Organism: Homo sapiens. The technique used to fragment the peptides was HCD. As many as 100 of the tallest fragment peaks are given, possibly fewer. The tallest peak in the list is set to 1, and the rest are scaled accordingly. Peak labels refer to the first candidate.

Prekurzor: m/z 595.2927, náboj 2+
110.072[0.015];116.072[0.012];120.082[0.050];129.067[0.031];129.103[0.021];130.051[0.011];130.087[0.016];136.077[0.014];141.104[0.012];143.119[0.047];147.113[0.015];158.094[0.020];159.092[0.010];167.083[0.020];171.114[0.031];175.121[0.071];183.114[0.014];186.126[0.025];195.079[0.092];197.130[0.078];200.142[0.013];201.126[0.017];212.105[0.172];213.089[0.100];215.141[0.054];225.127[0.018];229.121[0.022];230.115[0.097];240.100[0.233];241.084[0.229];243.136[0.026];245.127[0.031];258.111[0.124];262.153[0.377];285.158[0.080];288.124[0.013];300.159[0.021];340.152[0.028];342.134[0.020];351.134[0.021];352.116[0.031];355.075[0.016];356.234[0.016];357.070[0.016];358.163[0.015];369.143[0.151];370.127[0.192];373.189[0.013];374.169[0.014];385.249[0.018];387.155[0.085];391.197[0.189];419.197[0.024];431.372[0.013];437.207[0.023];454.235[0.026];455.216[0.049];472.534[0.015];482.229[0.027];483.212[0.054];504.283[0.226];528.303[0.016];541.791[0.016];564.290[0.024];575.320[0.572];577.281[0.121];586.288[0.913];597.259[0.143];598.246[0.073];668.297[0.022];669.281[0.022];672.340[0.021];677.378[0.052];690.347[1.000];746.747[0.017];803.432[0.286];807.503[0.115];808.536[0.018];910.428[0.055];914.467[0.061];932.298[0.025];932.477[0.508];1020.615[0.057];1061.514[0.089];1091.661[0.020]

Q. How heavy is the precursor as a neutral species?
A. The value is 1188.571 Da, the product of (m/z − 1.00728) and 2.

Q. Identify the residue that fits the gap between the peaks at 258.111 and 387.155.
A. A gap of 129.044 fits glutamate (E), residue mass 129.043.

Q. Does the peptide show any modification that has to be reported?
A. The answer is no.

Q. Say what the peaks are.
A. {"y1": 175.121, "y2": 262.153, "y3": 391.197, "y4": 504.283, "y5": 575.320, "y6": 690.347, "y7": 803.432, "y8": 932.477, "y9": 1061.514, "b2": 258.111, "b3": 387.155, "y1-NH3": 158.094, "y2-NH3": 245.127, "y3-H2O": 373.189, "y3-NH3": 374.169, "y6-H2O": 672.340, "y8-H2O": 914.467, "b2-H2O": 240.100, "b2-NH3": 241.084, "b3-H2O": 369.143, "b3-NH3": 370.127, "b4-H2O": 482.229, "b4-NH3": 483.212, "b5-H2O": 597.259, "b5-NH3": 598.246, "b6-H2O": 668.297, "b6-NH3": 669.281, "b8-H2O": 910.428, "a2": 230.115, "parent-H2O^2": 586.288, "internal ID-CO": 201.126, "internal EI-CO": 215.141, "internal EI-H2O": 225.127, "internal ID": 229.121, "internal EI": 243.136, "internal IDA": 300.159, "internal EID-H2O": 340.152, "internal EID": 358.163}

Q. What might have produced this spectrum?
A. QEEIDALESR - almost certain, 99%

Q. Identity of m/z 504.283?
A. mz=504.283; ion=y4; description=the last 4 residues (LESR), charge 1+